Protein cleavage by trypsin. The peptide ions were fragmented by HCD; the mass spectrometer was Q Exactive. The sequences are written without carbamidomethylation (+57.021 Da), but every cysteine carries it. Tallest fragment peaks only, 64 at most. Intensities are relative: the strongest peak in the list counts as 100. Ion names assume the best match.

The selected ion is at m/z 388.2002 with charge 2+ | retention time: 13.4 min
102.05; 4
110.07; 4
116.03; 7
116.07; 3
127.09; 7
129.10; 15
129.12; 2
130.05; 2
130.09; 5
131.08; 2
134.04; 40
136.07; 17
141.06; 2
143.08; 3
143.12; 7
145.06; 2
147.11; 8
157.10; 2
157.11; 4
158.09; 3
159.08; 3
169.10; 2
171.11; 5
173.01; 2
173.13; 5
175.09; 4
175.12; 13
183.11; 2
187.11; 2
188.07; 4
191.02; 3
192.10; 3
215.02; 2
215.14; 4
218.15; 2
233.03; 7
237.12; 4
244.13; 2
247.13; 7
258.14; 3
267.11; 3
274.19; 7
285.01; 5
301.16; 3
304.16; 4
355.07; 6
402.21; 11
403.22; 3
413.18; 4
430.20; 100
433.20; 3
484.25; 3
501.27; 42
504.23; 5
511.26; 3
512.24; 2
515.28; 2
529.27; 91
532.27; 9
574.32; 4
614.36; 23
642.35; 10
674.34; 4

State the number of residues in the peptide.
7 residues in total.

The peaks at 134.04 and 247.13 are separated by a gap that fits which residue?
The spacing of 113.09 matches leucine or isoleucine (L/I), whose residue mass is 113.08.

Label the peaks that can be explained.
y1 134.04, y2 247.13, b3 301.16, b4 430.20, b5 529.27, b6 642.35, y1-H2O 116.03, b4-NH3 413.18, b5-H2O 511.26, a4 402.21, a5 501.27, a6 614.36, int. SG 145.06, Imm-E 102.05

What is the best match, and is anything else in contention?
RSGEVID, probability 99%

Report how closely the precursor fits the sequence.
Taking 388.2009 as the calculated m/z, the error equals -1.7 ppm.

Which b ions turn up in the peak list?
b3, b4, b5 and b6.